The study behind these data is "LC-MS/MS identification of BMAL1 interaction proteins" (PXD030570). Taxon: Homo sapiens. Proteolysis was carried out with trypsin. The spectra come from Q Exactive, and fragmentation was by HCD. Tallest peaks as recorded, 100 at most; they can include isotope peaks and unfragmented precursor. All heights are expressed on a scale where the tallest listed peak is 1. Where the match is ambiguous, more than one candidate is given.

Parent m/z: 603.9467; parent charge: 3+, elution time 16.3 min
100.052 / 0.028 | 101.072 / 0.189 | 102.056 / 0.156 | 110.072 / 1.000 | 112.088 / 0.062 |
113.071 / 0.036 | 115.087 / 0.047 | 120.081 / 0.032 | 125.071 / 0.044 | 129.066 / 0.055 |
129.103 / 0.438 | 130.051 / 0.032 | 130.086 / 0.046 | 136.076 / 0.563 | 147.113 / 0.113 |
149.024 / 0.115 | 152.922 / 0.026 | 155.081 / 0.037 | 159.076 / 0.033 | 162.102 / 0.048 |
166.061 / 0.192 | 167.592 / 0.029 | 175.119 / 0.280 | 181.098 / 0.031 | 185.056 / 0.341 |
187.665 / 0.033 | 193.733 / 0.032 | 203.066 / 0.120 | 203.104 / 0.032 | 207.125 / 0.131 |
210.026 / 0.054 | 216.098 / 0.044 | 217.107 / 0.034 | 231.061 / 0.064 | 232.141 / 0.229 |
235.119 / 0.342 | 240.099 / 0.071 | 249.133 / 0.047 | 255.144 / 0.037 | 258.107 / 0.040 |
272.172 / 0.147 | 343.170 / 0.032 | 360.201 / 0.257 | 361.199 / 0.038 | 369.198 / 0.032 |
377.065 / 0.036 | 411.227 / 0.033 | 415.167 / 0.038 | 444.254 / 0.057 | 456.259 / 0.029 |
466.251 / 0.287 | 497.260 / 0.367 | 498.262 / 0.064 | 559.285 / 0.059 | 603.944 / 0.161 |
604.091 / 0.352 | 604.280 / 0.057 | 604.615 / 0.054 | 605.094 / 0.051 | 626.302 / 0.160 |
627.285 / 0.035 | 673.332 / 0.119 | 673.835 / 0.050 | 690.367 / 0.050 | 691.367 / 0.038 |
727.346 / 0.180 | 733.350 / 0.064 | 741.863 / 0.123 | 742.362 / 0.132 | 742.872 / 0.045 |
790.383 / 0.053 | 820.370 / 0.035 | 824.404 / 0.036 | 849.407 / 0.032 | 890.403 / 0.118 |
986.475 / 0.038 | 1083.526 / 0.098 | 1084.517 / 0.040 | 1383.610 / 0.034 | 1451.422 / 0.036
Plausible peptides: {"DDPHGRLEYTEHQGR": "99%"}
Molecular formula: C75H112N26O27; Calculated monoisotopic mass: 1808.8190 Da; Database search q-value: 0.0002
Marked peaks:
* 101.072 = imm. Q
* 102.056 = imm. E
* 110.072 = imm. H
* 112.088 = imm. R-NH3
* 136.076 = imm. Y
* 175.119 = y1
* 203.066 = a2
* 207.125 = internal-PH-CO
* 231.061 = b2
* 232.141 = y2
* 235.119 = internal-PH
* 249.133 = y4 2+
* 343.170 = y3-NH3
* 360.201 = y3
* 456.259 = internal-GRLE
* 497.260 = y4
* 498.262 = y4 iso1
* 603.944 = parent 3+
* 604.280 = parent 3+ iso1
* 604.615 = parent 3+ iso2
* 626.302 = y5
* 673.332 = y11 2+
* 673.835 = y11 2+ iso1
* 690.367 = internal-PHGRLE
* 691.367 = internal-PHGRLE iso1
* 727.346 = y6
* 733.350 = y12-NH3 2+
* 741.863 = y12 2+
* 742.362 = y12 2+ iso1
* 790.383 = y13 2+
* 890.403 = y7